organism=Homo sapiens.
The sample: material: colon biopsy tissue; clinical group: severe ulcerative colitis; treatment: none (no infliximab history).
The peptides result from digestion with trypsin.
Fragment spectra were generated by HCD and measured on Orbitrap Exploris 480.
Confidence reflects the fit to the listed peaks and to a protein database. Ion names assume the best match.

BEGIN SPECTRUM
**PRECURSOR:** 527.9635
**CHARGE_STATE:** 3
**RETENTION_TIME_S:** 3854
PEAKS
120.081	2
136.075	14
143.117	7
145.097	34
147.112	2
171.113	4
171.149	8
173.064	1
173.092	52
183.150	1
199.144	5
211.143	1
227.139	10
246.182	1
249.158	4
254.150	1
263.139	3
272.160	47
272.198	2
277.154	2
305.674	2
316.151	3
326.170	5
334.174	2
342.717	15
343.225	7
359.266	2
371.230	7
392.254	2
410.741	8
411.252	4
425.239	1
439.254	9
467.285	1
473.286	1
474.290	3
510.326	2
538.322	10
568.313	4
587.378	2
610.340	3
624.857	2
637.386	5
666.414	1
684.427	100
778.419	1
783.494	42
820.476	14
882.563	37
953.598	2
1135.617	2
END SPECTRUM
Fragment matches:
136.08  imm Y
143.12  a2+
171.11  b2+
305.67  y5++
334.17  b3+
410.74  y7++
467.29  y8++
473.29  y4+
568.31  y10++
610.34  y5+
624.86  y11++
820.48  y7+
1135.62  y10+
Top candidate: GLYLSDIPIHNALR (0.90)
Modifications: none
Elemental formula: C72H116N20O20
Calculated mass: 1580.8675 Da
Mass error: +0.8 ppm
Matched intensity: 12%
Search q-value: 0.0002
Source protein: Guanylate cyclase soluble subunit alpha-1 (GUCY1A1, Q02108)
Organism: Homo sapiens
Neutral mass: 1580.869 Da
Stretches of unproven order: G1-L2, S5-D6, P8-I9, N11-R14